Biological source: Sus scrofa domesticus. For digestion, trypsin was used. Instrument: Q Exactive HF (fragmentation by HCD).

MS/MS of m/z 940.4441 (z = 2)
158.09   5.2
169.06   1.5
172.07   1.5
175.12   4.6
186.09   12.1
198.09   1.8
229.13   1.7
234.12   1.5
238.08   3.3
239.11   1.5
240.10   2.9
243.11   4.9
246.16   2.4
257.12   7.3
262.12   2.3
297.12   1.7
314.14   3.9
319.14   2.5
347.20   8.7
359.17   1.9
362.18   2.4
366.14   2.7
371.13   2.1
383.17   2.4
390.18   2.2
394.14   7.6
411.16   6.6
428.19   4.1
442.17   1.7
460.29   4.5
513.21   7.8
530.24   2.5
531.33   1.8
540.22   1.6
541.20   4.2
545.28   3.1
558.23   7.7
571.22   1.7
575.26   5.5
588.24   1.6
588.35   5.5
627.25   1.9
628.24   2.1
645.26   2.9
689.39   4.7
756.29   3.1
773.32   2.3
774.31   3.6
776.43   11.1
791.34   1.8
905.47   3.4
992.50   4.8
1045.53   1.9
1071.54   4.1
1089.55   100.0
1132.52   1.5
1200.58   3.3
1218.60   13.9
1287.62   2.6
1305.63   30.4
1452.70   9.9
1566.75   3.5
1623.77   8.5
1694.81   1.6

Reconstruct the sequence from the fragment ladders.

The precursor's neutral mass is 1878.874 Da, given m/z 940.4441 and charge 2+.

Take water plus a proton (19.018) as the start and read the y series from the C-terminus:
y1 175.12: +156.10 = R
y2 246.16: +71.04 = A
y3 347.20: +101.04 = T
y4 460.29: +113.09 = L/I
y5 531.33: +71.04 = A
y6 588.35: +57.02 = G
y7 689.39: +101.04 = T
y8 776.43: +87.04 = S
y9 905.47: +129.04 = E
y10 992.50: +87.03 = S
y11 1089.55: +97.05 = P
y12 1218.60: +129.05 = E
y13 1305.63: +87.03 = S
y14 1452.70: +147.07 = F
y15 1566.75: +114.05 = N
y16 1623.77: +57.02 = G
y17 1694.81: +71.04 = A
How far from the last y ion to MH+? 185.07 = tentatively A + N, or G + Q, order unknown

b ladder from the N-terminus, baseline proton = 1.007:
b2 186.09: +185.08 = tentatively A + N, or G + Q, order unknown
b3 257.12: +71.03 = A
b4 314.14: +57.02 = G
b5 428.19: +114.05 = N
b6 575.26: +147.07 = F
b8 791.34: +216.08 = tentatively D + T, or E + S, order unknown

So far the sequence reads [185.08 Da]AGNFSEPSESTGALTAR, with masses in place of the unread parts. Mass does not tell L from I, so L stands for either.

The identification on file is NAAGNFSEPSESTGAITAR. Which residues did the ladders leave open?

185.08 = NA (calculated 185.080)
Calculated mass 1878.871 Da; observed 1878.874 Da.

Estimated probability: 99%
Ions assigned: 175.12 (y1+), 246.16 (y2+), 347.20 (y3+), 460.29 (y4+), 531.33 (y5+), 588.35 (y6+), 689.39 (y7+), 776.43 (y8+), 905.47 (y9+), 992.50 (y10+), 1089.55 (y11+), 545.28 (y11++), 1218.60 (y12+), 1305.63 (y13+), 1452.70 (y14+), 1566.75 (y15+), 1623.77 (y16+), 1694.81 (y17+), 186.09 (b2+), 257.12 (b3+), 314.14 (b4+), 428.19 (b5+), 575.26 (b6+), 791.34 (b8+), 1071.54 (y11-H2O+), 1200.58 (y12-H2O+), 1287.62 (y13-H2O+), 169.06 (b2-NH3+), 239.11 (b3-H2O+), 240.10 (b3-NH3+), 297.12 (b4-NH3+), 411.16 (b5-NH3+), 558.23 (b6-NH3+), 645.26 (b7-NH3+), 773.32 (b8-H2O+), 774.31 (b8-NH3+), 158.09 (a2+), 229.13 (a3+), 172.07 (int(GN)), 234.12 (int(NF-CO)), 243.11 (int(AGN)), 262.12 (int(NF)), 319.14 (int(GNF)), 390.18 (int(AGNF))